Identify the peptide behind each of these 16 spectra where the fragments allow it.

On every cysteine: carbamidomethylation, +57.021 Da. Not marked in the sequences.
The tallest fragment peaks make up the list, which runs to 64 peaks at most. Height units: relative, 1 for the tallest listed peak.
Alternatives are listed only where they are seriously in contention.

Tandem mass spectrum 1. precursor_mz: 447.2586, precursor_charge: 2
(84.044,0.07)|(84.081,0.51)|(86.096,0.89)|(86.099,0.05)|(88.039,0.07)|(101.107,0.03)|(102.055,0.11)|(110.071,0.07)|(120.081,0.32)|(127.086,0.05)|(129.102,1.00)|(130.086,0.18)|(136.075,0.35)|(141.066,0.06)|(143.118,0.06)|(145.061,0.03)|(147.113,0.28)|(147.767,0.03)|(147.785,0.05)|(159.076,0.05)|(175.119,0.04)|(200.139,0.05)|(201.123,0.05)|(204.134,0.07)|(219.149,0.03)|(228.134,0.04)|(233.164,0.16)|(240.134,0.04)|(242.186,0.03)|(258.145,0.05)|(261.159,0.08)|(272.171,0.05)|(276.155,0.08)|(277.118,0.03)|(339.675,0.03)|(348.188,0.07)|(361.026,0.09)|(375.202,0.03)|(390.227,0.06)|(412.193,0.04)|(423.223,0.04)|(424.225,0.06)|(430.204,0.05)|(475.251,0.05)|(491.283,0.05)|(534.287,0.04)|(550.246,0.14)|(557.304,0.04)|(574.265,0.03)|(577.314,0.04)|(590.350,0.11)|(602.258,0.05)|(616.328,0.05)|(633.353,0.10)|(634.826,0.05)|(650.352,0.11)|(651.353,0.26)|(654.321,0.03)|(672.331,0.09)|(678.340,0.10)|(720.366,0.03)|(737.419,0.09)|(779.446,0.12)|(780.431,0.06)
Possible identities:
#1 [+42.0106]-IFVSKEK picked at isotope +1 | 0.90
Calculated mass: 891.5066 Da
From protein: Outer surface protein B (ospB, Q09090)
Order taken from the database: S4-K5
Fragment annotation:
E-H2O immonium: 84.044
K-NH3 immonium: 84.081
L/I immonium: 86.096
K immonium: 101.107
E immonium: 102.055
F immonium: 120.081
y1-H2O: 129.102
y1-NH3: 130.086
y1: 147.113
y2-H2O: 258.145
y2: 276.155
y4: 491.283
y5: 590.350
y6: 737.419

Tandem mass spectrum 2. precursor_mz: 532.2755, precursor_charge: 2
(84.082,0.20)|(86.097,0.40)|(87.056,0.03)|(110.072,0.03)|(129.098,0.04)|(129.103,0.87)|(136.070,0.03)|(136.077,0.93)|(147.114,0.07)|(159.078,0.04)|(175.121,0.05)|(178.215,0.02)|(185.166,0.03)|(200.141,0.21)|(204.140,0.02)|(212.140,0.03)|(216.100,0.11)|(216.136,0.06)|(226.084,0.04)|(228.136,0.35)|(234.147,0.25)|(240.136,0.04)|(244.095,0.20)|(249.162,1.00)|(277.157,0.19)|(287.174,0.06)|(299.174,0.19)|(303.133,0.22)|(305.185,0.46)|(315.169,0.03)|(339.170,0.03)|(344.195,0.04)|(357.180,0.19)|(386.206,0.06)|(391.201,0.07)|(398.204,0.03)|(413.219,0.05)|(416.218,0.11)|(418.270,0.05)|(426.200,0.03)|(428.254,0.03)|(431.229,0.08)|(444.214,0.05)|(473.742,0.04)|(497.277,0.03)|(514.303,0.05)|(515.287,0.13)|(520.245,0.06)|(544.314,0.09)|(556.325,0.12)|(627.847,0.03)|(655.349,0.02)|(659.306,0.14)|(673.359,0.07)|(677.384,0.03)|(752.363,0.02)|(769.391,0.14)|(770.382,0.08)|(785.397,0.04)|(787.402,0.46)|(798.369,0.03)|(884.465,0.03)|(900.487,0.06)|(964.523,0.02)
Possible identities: no peptide assigned

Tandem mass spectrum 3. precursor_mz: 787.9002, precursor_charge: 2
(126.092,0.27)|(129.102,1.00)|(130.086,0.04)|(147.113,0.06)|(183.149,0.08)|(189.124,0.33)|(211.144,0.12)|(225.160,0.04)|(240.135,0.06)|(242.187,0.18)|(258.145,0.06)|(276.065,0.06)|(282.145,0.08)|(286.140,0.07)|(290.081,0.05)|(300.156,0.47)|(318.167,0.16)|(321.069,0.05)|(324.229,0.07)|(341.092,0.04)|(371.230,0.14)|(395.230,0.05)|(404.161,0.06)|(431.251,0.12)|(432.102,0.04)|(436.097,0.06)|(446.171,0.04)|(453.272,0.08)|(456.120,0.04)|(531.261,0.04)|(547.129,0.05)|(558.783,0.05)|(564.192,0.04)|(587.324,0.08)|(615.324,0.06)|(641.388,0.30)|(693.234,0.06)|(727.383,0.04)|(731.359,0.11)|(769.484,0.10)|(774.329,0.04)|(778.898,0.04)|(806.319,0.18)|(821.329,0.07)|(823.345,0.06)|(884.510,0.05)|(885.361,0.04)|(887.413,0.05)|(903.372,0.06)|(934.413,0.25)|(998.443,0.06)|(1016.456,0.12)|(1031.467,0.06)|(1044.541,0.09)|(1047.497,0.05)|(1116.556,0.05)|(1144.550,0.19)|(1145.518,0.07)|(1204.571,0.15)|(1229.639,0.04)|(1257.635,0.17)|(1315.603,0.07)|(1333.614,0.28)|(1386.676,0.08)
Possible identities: none found

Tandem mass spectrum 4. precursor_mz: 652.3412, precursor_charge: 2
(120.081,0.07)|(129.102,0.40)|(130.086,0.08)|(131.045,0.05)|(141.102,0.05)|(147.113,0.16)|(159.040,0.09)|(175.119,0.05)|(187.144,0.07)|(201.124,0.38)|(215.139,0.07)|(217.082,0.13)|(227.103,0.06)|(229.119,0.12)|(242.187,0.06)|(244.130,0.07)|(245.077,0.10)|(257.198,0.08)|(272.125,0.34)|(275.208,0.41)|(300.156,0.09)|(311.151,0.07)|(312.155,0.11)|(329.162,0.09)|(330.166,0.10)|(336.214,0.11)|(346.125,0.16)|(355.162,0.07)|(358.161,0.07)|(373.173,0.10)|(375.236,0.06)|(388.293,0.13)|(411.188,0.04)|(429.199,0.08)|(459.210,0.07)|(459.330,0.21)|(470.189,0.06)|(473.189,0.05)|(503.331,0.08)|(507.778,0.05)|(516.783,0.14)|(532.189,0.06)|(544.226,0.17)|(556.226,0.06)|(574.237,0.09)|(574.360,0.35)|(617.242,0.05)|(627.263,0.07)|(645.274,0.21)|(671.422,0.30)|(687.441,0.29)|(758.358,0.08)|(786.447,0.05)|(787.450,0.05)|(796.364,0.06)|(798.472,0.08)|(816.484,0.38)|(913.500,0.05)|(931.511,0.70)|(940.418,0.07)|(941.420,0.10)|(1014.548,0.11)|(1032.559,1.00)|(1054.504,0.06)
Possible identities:
#1 [+42.0106]-DITDEIDAIKK picked at isotope +1 | 0.90
Calculated mass: 1301.6715 Da
Order taken from the database: D1-I2
Fragment annotation:
y1-H2O: 129.102
y1-NH3: 130.086
y1: 147.113
internal IT-CO: 187.144
internal ID-CO: 201.124
internal IT: 215.139
internal TD: 217.082
internal ID: 229.119
internal IK: 242.187
internal DE: 245.077
y2-H2O: 257.198
y2: 275.208
internal IDA: 300.156
internal ITD-H2O: 312.155
internal ITD: 330.166
internal TDE: 346.125
internal DEI: 358.161
y3: 388.293
internal EIDA: 429.199
internal ITDE: 459.210
y4: 459.330
internal DEID: 473.189
y9-H2O++: 507.778
y9++: 516.783
y5: 574.360
y6: 687.441
y7-H2O: 798.472
y7: 816.484
y8-H2O: 913.500
y8: 931.511
y9-H2O: 1014.548
y9: 1032.559

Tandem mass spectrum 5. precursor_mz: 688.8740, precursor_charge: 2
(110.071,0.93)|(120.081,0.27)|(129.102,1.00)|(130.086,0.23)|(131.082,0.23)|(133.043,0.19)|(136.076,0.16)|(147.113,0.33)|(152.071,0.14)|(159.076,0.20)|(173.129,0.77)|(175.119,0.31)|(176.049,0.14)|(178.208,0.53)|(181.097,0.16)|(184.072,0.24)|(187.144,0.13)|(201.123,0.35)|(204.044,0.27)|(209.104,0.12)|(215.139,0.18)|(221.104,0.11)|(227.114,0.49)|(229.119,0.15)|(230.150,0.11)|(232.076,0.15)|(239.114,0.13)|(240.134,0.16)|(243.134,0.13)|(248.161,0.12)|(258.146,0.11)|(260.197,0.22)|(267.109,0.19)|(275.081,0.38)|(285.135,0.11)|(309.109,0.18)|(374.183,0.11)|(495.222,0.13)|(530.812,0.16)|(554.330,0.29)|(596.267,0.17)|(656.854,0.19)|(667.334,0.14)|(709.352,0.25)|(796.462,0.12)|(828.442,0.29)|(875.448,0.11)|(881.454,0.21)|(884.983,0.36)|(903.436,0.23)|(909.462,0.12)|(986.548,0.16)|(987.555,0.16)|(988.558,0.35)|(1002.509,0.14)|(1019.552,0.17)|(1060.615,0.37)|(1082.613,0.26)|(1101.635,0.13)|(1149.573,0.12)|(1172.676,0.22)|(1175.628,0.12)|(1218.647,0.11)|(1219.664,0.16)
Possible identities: none found

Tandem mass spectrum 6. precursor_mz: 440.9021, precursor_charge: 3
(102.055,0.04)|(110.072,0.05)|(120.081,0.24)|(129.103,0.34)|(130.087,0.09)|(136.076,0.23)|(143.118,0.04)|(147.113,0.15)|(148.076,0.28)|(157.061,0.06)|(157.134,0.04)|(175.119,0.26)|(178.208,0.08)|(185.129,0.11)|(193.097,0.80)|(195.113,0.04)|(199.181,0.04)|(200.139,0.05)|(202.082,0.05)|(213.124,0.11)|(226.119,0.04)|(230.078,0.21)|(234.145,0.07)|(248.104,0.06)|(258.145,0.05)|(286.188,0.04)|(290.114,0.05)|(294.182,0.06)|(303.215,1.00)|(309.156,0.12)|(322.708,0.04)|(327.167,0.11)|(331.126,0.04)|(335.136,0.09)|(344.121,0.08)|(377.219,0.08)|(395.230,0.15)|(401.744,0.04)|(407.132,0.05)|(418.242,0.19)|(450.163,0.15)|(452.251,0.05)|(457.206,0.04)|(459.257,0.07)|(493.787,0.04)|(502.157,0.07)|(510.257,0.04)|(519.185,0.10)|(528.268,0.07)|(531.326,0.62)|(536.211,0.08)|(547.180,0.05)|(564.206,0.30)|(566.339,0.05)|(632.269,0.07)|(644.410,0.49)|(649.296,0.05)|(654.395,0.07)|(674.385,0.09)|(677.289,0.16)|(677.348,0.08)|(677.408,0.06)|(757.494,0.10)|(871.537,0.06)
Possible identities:
#1 [+42.0106]-PYMEIILN[+0.9840]KR picked at isotope +1 | 0.90
Calculated mass: 1318.6955 Da
Order taken from the database: P1-E4
Fragment annotation:
E immonium: 102.055
Y immonium: 136.076
y1: 175.119
y2-NH3: 286.188
y2: 303.215
y5++: 322.708
y3: 418.242
y4: 531.326
y5: 644.410
y6: 757.494

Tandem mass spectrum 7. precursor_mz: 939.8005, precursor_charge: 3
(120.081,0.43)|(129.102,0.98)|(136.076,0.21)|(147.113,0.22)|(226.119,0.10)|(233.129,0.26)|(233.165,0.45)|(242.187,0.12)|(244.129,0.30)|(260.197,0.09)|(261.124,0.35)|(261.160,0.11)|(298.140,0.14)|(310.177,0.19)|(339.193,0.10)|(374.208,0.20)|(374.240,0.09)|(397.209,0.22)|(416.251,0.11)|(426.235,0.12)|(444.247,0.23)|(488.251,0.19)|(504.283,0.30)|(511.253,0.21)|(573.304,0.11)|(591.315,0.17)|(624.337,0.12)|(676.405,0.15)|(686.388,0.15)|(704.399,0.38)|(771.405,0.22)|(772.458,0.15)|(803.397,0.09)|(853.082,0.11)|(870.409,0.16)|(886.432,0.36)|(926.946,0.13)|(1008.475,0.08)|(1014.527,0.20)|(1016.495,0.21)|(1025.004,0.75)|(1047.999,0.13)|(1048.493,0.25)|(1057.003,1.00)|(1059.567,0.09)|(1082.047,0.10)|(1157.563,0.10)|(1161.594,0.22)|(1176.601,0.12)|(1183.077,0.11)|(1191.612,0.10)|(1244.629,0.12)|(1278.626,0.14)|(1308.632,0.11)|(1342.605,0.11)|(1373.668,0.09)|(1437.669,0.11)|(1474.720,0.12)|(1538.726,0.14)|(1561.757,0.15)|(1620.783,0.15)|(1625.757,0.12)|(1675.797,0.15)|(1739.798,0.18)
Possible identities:
#1 FLKDSIPYLNSTEM[+15.9949]FKDFLNSYK picked at isotope +1 | 0.99
Calculated mass: 2815.3779 Da
Order taken from the database: F1-L2, K3-D4
Fragment annotation:
F immonium: 120.081
y1-H2O: 129.102
Y immonium: 136.076
y1: 147.113
internal PY-CO: 233.129
a2: 233.165
internal LK: 242.187
b4-NH3++: 244.129
internal PY: 261.124
b2: 261.160
y2: 310.177
internal IPY: 374.208
y3: 397.209
internal LKDS: 444.247
internal PYLN: 488.251
b4: 504.283
y4: 511.253
b5-H2O: 573.304
b5: 591.315
y5: 624.337
a6: 676.405
b6-H2O: 686.388
b6: 704.399
y6: 771.405
y14++: 870.409
y7: 886.432
y15++: 926.946
y16++: 1008.475
y8: 1014.527
y17-CH4SO++: 1025.004
y17-H2O++: 1047.999
y17-NH3++: 1048.493
y17++: 1057.003
y9: 1161.594
y10-CH4SO: 1244.629
y10: 1308.632
y11-CH4SO: 1373.668
y11: 1437.669
y12-CH4SO: 1474.720
y12: 1538.726
y13-CH4SO: 1561.757
y13: 1625.757
y14-CH4SO: 1675.797
y14: 1739.798

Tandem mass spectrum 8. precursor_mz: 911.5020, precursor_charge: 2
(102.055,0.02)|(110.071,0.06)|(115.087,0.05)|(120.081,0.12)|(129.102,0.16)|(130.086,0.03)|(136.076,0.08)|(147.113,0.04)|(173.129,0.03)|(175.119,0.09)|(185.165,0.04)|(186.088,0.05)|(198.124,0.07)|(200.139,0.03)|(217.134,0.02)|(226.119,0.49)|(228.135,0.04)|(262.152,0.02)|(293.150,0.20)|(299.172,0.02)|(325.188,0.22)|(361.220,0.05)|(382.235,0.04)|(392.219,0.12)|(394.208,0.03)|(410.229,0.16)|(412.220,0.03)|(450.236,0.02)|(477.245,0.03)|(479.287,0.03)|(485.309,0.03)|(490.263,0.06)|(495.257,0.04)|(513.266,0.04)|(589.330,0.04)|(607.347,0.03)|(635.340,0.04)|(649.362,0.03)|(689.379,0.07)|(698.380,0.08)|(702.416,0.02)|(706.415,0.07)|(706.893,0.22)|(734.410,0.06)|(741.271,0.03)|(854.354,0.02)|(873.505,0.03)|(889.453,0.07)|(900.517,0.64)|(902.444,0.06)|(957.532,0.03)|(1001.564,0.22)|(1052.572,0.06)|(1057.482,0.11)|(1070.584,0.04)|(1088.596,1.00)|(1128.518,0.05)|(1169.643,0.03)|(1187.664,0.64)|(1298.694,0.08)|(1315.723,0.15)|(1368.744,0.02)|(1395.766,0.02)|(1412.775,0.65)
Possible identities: none found

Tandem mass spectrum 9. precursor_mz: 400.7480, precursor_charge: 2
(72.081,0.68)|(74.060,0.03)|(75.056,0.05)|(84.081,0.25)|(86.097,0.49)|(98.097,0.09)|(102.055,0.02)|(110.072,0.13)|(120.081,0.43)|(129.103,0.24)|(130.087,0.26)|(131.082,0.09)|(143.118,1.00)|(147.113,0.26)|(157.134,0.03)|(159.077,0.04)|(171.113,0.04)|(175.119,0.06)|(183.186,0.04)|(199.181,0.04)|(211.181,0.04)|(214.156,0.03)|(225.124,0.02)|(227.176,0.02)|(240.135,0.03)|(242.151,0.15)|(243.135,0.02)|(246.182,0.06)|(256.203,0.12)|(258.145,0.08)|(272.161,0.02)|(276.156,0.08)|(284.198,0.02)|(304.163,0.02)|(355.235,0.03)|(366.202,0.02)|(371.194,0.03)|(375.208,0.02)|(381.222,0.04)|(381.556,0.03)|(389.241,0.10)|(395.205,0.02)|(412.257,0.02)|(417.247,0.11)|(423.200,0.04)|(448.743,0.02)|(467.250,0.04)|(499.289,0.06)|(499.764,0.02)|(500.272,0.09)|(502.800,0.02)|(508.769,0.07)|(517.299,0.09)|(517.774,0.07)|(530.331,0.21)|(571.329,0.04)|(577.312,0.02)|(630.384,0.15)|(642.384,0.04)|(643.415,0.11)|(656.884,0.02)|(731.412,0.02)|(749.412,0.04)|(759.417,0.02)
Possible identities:
#1 [+42.0106]-KAIEAVK | 0.99
Calculated mass: 799.4804 Da
Order taken from the database: E4-A5
Fragment annotation:
V immonium: 72.081
K-NH3 immonium: 84.081
L/I immonium: 86.097
E immonium: 102.055
y1-H2O: 129.103
y1-NH3: 130.087
a1: 143.118
y1: 147.113
b1: 171.113
a2: 214.156
b2-NH3: 225.124
b2: 242.151
internal IE: 243.135
y2: 246.182
b3: 355.235
b4-NH3: 467.250
y6: 630.384

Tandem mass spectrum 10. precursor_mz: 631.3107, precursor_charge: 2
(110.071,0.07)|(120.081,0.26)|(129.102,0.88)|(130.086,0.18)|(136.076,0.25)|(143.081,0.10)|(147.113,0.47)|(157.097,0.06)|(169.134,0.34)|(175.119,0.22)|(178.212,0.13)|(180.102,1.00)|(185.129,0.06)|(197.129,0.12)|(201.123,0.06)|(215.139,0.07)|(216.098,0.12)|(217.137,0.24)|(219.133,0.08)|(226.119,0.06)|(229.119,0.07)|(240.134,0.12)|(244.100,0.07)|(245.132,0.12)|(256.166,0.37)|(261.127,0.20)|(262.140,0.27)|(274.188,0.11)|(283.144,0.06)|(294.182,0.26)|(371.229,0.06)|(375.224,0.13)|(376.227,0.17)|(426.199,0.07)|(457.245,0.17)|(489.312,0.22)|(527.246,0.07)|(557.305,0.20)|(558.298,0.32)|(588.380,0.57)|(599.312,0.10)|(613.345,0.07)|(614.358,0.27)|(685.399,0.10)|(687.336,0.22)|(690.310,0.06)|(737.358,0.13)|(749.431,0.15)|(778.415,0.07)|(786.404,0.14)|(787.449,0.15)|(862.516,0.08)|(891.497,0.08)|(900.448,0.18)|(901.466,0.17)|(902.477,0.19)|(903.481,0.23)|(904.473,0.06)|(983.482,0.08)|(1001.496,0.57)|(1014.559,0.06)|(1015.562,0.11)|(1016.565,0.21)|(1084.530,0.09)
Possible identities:
#1 LM[+15.9949]TNVETYFK | 0.99
Calculated mass: 1260.6060 Da
Order taken from the database: L1-M2
Fragment annotation:
F immonium: 120.081
y1-H2O: 129.102
y1-NH3: 130.086
Y immonium: 136.076
y1: 147.113
b2-CH4SO: 197.129
b2: 261.127
y2: 294.182
y3: 457.245
y4: 558.298
precursor-CH4SO++: 599.312
y5: 687.336
y6: 786.404
y7: 900.448
y7 isotope: 901.466
y7 2nd isotope: 902.477
y8-H2O: 983.482
y8: 1001.496
y9-CH4SO: 1084.530

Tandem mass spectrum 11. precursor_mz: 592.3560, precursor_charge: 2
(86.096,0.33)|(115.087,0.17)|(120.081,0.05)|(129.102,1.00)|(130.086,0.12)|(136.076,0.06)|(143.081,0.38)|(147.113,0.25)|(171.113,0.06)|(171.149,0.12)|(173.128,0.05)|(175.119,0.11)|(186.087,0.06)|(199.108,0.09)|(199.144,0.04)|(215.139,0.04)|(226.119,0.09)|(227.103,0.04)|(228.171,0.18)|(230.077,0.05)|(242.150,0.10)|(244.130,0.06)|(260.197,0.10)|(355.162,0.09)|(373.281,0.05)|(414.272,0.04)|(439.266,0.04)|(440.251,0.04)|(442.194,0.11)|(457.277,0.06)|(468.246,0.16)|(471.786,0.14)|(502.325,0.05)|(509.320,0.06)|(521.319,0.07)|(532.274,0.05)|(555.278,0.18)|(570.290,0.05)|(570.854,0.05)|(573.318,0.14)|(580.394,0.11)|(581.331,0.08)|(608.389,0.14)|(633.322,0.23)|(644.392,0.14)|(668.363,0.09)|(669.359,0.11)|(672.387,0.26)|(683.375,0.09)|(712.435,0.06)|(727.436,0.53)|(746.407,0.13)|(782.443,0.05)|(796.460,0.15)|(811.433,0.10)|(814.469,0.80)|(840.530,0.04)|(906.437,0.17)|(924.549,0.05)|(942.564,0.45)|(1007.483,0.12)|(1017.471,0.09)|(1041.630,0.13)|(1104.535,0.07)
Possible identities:
#1 [+42.0106]-VVKSPQELIK picked at isotope +1 | 0.99
Calculated mass: 1181.7020 Da
Order taken from the database: P5-Q6
Fragment annotation:
L/I immonium: 86.096
y1-H2O: 129.102
y1-NH3: 130.086
y1: 147.113
y2: 260.197
internal PQE: 355.162
y3: 373.281
internal SPQE: 442.194
internal PQEL: 468.246
y8++: 471.786
y4: 502.325
y9++: 521.319
internal PQELI: 581.331
y6: 727.436
y7-H2O: 796.460
y7: 814.469
y8-H2O: 924.549
y8: 942.564
y9: 1041.630

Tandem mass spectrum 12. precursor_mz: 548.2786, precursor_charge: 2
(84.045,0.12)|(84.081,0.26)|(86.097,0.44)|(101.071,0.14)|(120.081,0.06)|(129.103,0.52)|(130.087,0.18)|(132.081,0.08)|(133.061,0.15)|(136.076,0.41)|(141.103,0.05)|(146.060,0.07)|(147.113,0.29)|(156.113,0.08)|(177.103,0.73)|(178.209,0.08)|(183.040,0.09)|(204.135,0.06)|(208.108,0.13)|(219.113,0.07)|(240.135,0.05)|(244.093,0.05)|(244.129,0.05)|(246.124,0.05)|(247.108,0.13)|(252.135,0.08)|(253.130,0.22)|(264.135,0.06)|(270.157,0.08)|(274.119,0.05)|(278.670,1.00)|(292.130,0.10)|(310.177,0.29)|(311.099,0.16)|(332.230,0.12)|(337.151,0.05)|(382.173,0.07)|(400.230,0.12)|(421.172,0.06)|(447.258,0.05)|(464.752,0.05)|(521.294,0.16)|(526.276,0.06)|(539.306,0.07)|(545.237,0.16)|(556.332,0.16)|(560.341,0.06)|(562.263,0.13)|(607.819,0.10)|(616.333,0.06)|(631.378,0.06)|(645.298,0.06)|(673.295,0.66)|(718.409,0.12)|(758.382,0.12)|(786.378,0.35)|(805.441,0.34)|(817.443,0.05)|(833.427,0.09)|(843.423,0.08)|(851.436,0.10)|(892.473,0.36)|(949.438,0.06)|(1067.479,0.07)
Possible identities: unidentified

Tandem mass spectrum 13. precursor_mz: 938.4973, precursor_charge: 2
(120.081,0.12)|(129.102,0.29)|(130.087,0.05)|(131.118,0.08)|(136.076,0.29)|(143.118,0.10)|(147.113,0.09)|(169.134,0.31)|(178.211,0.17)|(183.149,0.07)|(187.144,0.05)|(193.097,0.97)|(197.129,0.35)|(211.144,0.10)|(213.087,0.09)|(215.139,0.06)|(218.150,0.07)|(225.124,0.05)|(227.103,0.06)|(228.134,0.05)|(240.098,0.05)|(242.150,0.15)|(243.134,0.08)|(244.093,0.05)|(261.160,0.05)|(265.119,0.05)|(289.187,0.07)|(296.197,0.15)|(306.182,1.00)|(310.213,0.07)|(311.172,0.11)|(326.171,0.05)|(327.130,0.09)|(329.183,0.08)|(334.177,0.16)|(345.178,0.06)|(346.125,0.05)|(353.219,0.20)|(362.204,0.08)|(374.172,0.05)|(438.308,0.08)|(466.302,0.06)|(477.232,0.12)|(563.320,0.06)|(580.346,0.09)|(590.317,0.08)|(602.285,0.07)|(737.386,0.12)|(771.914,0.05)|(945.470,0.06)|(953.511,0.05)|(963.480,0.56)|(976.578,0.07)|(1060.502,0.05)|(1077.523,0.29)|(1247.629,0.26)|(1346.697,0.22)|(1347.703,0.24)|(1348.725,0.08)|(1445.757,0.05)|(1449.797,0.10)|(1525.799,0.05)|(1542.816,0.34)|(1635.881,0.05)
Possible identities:
#1 [+42.0106]-YLPIVGINPEFIDQSK picked at isotope +1 | 0.99
Calculated mass: 1873.9826 Da
Order taken from the database: Y1-I4, G6-I7, P9-E10, Q14-S15
Fragment annotation:
F immonium: 120.081
y1-H2O: 129.102
y1-NH3: 130.087
Y immonium: 136.076
y1: 147.113
internal PIV: 310.213
y3-NH3: 345.178
y3: 362.204
internal PEF: 374.172
y4: 477.232
y5: 590.317
internal PEFID: 602.285
y6: 737.386
y8-H2O: 945.470
y8: 963.480
y9-NH3: 1060.502
y9: 1077.523
y11: 1247.629
y12: 1346.697
y12 isotope: 1347.703
y12 2nd isotope: 1348.725

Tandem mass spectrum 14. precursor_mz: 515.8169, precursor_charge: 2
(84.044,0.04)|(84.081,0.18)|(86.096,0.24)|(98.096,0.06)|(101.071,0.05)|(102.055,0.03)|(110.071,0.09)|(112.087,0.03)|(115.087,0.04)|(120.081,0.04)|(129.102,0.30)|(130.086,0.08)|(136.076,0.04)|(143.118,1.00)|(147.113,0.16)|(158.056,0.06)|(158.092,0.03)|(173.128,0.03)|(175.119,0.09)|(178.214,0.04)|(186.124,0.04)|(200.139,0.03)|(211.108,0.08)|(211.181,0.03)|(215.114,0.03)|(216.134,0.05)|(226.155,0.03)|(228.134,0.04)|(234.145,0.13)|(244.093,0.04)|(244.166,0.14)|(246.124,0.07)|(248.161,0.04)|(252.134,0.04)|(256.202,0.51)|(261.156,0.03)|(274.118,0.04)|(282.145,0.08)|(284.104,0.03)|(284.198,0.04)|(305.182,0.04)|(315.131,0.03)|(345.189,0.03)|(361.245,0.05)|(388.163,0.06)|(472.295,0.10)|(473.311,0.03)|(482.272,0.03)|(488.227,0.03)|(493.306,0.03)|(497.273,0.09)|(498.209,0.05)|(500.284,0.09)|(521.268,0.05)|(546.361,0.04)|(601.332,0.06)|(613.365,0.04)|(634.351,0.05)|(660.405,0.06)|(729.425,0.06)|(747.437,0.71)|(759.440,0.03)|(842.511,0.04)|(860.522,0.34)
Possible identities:
#1 [+42.0106]-KILLN[+0.9840]MKK | 0.90
Calculated mass: 1029.6256 Da
Order taken from the database: N5-K7
Fragment annotation:
K-NH3 immonium: 84.081
L/I immonium: 86.096
y1-H2O: 129.102
y1-NH3: 130.086
a1: 143.118
y1: 147.113
a2: 256.202
b2: 284.198
y4: 521.268
y5: 634.351
y6: 747.437
y7: 860.522

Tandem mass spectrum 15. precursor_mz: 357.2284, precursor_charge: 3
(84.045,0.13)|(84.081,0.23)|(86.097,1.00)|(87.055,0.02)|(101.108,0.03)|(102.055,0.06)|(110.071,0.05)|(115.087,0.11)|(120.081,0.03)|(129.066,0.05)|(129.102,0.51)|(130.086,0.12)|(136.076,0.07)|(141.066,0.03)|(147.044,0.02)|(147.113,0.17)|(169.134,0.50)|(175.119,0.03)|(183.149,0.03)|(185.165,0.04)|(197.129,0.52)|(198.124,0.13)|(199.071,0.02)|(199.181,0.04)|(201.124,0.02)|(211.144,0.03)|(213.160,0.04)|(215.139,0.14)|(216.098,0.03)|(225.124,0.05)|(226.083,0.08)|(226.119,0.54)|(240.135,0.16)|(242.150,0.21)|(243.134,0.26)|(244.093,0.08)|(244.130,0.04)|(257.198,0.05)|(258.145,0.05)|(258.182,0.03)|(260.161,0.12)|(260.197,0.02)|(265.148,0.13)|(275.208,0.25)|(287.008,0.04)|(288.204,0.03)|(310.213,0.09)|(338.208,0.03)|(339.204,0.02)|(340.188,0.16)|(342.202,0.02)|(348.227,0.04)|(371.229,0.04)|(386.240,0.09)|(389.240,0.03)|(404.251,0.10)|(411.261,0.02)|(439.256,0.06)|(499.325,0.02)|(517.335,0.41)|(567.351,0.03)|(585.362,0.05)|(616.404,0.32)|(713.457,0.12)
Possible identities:
#1 [+42.0106]-SVKPIVSAVK | 0.90
Calculated mass: 1068.6543 Da
Order taken from the database: S1-K3, S7-V9
Fragment annotation:
K-NH3 immonium: 84.081
L/I immonium: 86.097
K immonium: 101.108
a1: 102.055
y1-H2O: 129.102
y1-NH3: 130.086
y1: 147.113
a2: 201.124
internal VSA-H2O: 240.135
internal VSA: 258.145
internal PIV: 310.213
b3-H2O: 339.204
b3-NH3: 340.188
y7-H2O++: 348.227
internal IVSA: 371.229
y4-H2O: 386.240
y4: 404.251
b5: 567.351
y6: 616.404
y7: 713.457

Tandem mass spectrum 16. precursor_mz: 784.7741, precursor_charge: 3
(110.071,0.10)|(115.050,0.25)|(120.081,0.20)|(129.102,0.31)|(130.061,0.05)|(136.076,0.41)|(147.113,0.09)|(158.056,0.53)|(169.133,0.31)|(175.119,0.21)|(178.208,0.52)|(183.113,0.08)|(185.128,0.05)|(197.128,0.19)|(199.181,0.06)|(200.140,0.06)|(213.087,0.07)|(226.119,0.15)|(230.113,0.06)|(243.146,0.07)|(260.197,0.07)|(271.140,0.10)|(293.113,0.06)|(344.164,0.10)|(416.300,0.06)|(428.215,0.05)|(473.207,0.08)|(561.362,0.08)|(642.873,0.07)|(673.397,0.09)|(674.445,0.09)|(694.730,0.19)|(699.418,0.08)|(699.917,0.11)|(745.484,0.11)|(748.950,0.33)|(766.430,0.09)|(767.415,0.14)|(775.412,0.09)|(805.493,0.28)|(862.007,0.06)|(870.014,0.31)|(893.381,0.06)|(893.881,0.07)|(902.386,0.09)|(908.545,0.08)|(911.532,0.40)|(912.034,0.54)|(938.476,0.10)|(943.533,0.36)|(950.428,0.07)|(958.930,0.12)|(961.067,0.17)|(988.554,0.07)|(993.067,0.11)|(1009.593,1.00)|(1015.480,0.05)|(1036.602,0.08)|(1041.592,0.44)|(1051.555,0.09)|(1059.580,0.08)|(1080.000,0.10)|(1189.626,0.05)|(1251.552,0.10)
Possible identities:
#1 [+42.0106]-NIPVM[+15.9949]EIVINSVRPVSELKR picked at isotope +1 | 0.75
#2 [+42.0106]-N[+0.9840]IPVM[+15.9949]EIVINSVRPVSELKR | 0.15
Either deamidation, or the instrument picked a heavier isotope.
Fragment annotation under the best match:
y1: 175.119
y3-NH3++: 200.140
internal PVM[+15.9949]: 344.164
y3: 416.300
internal PVM[+15.9949]E: 473.207
y11++: 642.873
y18+++: 694.730
y12++: 699.418
y12++ isotope: 699.917
y13++: 748.950
y14++: 805.493
y15++: 870.014
y16-CH4SO++: 911.532
y16-CH4SO++ isotope: 912.034
y16++: 943.533
y17-CH4SO++: 961.067
y17++: 993.067
y18-CH4SO++: 1009.593
y18++: 1041.592

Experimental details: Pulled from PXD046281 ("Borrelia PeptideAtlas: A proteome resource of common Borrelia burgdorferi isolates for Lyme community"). The sample was taken from Borreliella burgdorferi. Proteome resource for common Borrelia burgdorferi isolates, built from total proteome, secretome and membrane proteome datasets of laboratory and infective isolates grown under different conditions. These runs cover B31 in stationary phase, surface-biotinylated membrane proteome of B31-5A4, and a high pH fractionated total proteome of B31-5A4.